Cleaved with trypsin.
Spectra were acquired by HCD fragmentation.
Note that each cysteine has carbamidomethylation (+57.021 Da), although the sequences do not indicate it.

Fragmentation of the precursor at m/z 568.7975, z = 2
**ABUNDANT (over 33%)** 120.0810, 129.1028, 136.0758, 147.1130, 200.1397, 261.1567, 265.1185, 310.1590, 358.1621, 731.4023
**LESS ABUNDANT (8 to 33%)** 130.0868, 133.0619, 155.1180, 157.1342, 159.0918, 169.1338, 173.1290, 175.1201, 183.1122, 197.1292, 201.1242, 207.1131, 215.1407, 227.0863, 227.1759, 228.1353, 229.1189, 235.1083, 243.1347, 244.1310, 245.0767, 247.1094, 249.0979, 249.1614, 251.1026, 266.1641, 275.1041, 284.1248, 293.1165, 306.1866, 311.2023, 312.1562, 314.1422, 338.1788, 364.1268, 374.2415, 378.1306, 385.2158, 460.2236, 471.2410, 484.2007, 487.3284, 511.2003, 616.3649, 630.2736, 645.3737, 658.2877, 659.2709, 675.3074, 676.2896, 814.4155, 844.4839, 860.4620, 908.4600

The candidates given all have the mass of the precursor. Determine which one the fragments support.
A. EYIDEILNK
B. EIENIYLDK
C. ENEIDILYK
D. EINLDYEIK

A, namely EYIDEILNK.

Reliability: confident
Marked peaks:
129.1028,y1-H2O
130.0868,y1-NH3
136.0758,Y immonium
147.1130,y1
244.1310,y2-NH3
261.1567,y2
265.1185,a2
275.1041,b2-H2O
293.1165,b2
358.1621,internal-IDE
374.2415,y3
487.3284,y4
616.3649,y5
731.4023,y6
844.4839,y7